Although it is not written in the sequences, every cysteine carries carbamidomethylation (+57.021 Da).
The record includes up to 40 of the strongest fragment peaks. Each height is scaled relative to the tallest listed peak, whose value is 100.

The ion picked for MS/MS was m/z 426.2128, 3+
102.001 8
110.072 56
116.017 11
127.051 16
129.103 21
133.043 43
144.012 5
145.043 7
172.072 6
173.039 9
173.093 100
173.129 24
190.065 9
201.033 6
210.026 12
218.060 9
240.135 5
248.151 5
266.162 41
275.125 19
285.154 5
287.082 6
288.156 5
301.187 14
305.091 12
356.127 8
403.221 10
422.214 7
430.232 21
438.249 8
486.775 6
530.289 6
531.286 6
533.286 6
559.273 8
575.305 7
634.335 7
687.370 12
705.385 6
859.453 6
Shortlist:
1. CGSLGNIHHKPG	0.99
PTMs: only the fixed ones
Calculated mass: 1275.6142 Da
Mass error: +1.8 ppm
Intensity explained: 69%
Bonds covered: 7 of 11
Protein: Microtubule-associated protein tau (MAPT, P10636)
Taxon: Homo sapiens
Termini: one end was not made by the enzyme
Fragment assignments: 110.07 (imm(H)); 133.04 (a1); 172.07 (int(GN)); 173.09 (y2); 190.07 (a2); 218.06 (b2); 266.16 (int(HK)); 275.13 (int(HH)); 285.15 (int(LGN)); 287.08 (b3-H2O); 288.16 (y5++); 301.19 (y3); 305.09 (b3); 403.22 (int(HHK)); 422.21 (int(GNIH)); 430.23 (y8++); 438.25 (y4); 486.78 (y9++); 530.29 (y10++); 575.31 (y5); 859.45 (y8)

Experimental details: The specimen is from Homo sapiens. Recombinant tau reduced (DTT), alkylated (iodoacetamide), trypsin digested; nanoUPLC C18 2-40% B over 30 min; Q Exactive Orbitrap, resolution 35000, m/z 380-1500, top 20 HCD. Sample conditions: material: recombinant tau 0N4R protein; genotype: wild type tau; treatment: PKA then GSK-3beta phosphorylation. The digestion used trypsin. The data come from Q Exactive.